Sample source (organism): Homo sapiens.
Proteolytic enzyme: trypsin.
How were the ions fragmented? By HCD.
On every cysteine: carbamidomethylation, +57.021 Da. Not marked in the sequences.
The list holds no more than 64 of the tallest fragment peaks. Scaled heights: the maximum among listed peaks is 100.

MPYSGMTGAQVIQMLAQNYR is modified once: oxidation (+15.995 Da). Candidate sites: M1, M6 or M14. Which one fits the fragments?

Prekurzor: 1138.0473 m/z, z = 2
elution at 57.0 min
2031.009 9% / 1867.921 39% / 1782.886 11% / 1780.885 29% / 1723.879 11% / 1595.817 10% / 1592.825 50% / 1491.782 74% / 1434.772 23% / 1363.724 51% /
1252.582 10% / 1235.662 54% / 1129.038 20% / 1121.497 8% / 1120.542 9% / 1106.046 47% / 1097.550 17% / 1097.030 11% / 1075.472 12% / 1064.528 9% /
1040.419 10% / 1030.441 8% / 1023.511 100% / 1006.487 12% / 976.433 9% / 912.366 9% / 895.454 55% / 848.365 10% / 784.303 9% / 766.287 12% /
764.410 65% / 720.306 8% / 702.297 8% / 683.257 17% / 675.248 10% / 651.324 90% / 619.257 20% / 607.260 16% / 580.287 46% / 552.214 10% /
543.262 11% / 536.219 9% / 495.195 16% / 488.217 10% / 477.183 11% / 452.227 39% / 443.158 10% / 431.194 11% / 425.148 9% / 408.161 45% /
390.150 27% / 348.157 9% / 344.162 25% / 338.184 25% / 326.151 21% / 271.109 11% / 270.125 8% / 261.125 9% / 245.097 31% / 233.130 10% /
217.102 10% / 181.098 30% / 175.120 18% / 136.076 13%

M1 is the modified position, so the peptide reads M(ox)PYSGMTGAQVIQMLAQNYR. Evidence: b2 at 245.097, b3 at 408.161 and y17 at 1867.921. Fits M1. Does not fit M6. Ion evidence (y7 at 895.454, y8 at 1023.511 and y13 at 1491.782) fits M1, not M14.

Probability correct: 99%
Assignments: 175.120 y1; 338.184 y2; 452.227 y3; 580.287 y4; 651.324 y5; 764.410 y6; 895.454 y7; 1023.511 y8; 1235.662 y10; 1363.724 y11; 1434.772 y12; 1491.782 y13; 1592.825 y14; 1723.879 y15; 1780.885 y16; 1867.921 y17; 2031.009 y18; 1064.528 y19++; 245.097 b2; 408.161 b3; 495.195 b4; 552.214 b5; 683.257 b6; 784.303 b7; 912.366 b9; 1040.419 b10; 1252.582 b12; 1006.487 y8-NH3; 181.098 b2-CH4SO; 344.162 b3-CH4SO; 390.150 b3-H2O; 431.194 b4-CH4SO; 477.183 b4-H2O; 488.217 b5-CH4SO; 619.257 b6-CH4SO; 720.306 b7-CH4SO; 766.287 b7-H2O; 848.365 b9-CH4SO; 1121.497 b11-H2O; 217.102 a2; 1106.046 precursor-CH4SO++; 1129.038 precursor-H2O++; 233.130 int. PY-CO; 261.125 int. PY; 348.157 int. PYS; 536.219 int. PYSGM; 136.076 imm. Y